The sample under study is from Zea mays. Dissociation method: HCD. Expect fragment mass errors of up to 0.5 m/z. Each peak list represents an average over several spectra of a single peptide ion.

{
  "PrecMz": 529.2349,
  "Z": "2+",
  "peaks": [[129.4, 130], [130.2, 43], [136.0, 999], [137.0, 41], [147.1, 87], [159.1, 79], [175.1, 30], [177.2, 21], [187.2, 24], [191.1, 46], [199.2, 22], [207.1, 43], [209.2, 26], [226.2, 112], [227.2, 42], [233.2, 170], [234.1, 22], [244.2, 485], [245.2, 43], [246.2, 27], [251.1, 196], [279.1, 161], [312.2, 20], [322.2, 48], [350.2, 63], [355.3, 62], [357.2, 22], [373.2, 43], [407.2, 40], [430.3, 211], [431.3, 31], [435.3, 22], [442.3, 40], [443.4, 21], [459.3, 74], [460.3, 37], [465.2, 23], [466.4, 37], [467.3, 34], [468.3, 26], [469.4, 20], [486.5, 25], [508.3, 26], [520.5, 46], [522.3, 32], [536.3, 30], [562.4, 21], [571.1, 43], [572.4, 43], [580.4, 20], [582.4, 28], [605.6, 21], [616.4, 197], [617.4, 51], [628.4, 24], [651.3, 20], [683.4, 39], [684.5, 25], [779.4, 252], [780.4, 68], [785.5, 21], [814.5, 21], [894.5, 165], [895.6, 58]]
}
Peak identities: y1 147.1, y2 244.2, y3 373.2, y4 430.3, y5 616.4, y6 779.4, y7 894.5, b2 279.1, b3 442.3, b4 628.4, y2-H2O 226.2, y3-H2O 355.3, a2 251.1, immonium W 159.1, y4 M+1 431.3, y5 M+1 617.4, y6 M+1 780.4, y7 M+1 895.6
Call: YDYWGEPK
Chance of being right: 0.99
Mods: none
Molecular formula: C51H64N10O15
Calculated monoisotopic mass: 1056.4553 Da
Matched intensity: 46%
Cleavages seen: 7 of 7
Residues whose order the peaks leave open: none